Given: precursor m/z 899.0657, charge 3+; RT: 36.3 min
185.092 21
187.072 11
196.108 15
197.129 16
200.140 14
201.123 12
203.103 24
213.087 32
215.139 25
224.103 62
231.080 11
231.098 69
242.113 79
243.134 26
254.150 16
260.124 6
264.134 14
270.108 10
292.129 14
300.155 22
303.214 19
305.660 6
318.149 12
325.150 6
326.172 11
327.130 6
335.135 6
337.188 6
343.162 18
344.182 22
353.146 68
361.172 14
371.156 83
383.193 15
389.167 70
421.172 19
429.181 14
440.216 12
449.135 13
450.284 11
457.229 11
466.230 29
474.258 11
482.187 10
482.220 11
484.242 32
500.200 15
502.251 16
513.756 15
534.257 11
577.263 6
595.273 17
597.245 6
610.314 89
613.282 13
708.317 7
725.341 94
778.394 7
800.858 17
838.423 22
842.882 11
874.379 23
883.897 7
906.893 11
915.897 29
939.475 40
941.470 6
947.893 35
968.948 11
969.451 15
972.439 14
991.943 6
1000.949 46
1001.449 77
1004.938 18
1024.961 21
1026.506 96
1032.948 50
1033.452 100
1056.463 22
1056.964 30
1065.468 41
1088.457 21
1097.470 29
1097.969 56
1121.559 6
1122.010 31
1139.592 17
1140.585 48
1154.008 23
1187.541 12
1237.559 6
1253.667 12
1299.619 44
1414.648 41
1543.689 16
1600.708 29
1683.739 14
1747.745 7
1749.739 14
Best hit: GTTEIEGLM(+15.99)M(+15.99)GEDC(+57.02)LSTIDC(+57.02)FRK
How sure: 99%
Calculated mass: 2694.1645 Da
Mass error: +4.0 ppm
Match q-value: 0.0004
Protein: 3-phosphoshikimate 1-carboxyvinyltransferase (aroA, A3DGD9)
Taxon: Acetivibrio thermocellus
Measured neutral mass: 2694.175 Da
Residues whose order the peaks leave open: G1-T3, G7-L8, R22-K23
Peak labels:
303.214	y2
450.284	y3
610.314	y4
305.660	y4^2+
725.341	y5
838.423	y6
939.475	y7
1026.506	y8
513.756	y8^2+
1139.592	y9
1299.619	y10
1414.648	y11
1543.689	y12
1600.708	y13
800.858	y13^2+
1747.745	y14
874.379	y14^2+
947.893	y15^2+
1032.948	y17^2+
1097.470	y18^2+
1154.008	y19^2+
260.124	b3
389.167	b4
502.251	b5
708.317	y5-17
1683.739	y14-64
915.897	y15-64^2+
1000.949	y17-64^2+
1065.468	y18-64^2+
1088.457	y18-18^2+
1122.010	y19-64^2+
242.113	b3-18
371.156	b4-18
484.242	b5-18
613.282	b6-18
361.172	a4
474.258	a5
185.092	internal TT-18
187.072	internal EG
197.129	internal TI-18
201.123	internal LS
203.103	internal TT
213.087	internal TE-18
215.139	internal TI
231.098	internal TE
243.134	internal EI
300.155	internal IEG
318.149	internal GLM(+15.99)
326.172	internal TEI-18
344.182	internal TEI
449.135	internal M(+15.99)GED
1001.449	y17-64^2+ M+1
1033.452	y17^2+ M+1
1097.969	y18^2+ M+1

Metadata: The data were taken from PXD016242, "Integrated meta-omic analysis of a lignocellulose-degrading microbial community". Recorded for this sample: organism: SEM1b microbial consortium (Ruminiclostridium thermocellum, Coprothermobacter proteolyticus, Methanothermobacter thermautotrophicus and others); material: cells from culture; medium: spruce cellulose medium; time: 38 h. Enzymatic digestion was performed using trypsin. Instrument: Q Exactive, HCD.